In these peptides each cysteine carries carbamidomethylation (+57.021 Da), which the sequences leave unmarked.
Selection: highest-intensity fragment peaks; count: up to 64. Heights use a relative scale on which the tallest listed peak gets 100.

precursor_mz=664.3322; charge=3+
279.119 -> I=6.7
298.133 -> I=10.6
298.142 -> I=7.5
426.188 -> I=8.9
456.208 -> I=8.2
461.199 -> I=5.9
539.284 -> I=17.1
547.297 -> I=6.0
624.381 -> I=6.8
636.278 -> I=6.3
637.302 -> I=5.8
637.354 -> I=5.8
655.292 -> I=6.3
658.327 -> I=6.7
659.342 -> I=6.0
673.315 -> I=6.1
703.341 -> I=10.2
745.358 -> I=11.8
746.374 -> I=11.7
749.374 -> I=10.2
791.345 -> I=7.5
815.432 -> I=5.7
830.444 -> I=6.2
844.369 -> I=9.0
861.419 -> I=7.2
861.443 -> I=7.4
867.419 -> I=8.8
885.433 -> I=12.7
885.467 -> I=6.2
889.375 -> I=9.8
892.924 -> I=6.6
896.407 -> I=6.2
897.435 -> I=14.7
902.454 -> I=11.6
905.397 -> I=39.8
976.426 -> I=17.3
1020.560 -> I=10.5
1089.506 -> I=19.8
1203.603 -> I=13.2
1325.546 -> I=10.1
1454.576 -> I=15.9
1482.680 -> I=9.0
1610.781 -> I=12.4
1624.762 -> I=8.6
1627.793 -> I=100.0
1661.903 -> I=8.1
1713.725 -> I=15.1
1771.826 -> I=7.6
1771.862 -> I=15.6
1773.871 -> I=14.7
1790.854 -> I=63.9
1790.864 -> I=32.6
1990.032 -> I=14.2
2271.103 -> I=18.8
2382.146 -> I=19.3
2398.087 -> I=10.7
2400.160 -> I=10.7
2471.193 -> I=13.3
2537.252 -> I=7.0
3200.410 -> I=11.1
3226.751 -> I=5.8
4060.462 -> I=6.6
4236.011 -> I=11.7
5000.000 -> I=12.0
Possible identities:
1) TVYPAEQLLACSSTWHK: highly likely
Modifications: only the fixed ones | Chemical formula: C89H135N23O27S | Calculated monoisotopic mass: 1989.9618 Da | Mass error: +6.5 ppm | Bond coverage: 7 of 16 | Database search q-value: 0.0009 | Precursor neutral mass: 1989.975 Da | Order not shown by the fragments: T1-V2, P4-L8, S13-K17
Peak labels:
| m/z | ion |
|---|---|
| 461.199 | internal-YPAE |
| 539.284 | internal-PAEQL |
| 658.327 | y5 |
| 745.358 | y6 |
| 885.433 | b8-NH3 |
| 902.454 | b8 |
| 905.397 | y7 |
| 976.426 | y8 |
| 1089.506 | y9 |
| 1610.781 | y14-NH3 |
| 1627.793 | y14 |
| 1790.854 | y15 |

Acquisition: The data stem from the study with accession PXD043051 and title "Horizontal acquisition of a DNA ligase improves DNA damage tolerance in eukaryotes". Species sampled: Adineta vaga. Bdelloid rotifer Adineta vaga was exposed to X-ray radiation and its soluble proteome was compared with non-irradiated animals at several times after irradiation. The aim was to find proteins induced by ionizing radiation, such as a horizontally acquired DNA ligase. Experimental condition: material: whole animal soluble protein extract. Enzyme used for proteolysis: trypsin. Spectra were acquired on timsTOF Pro.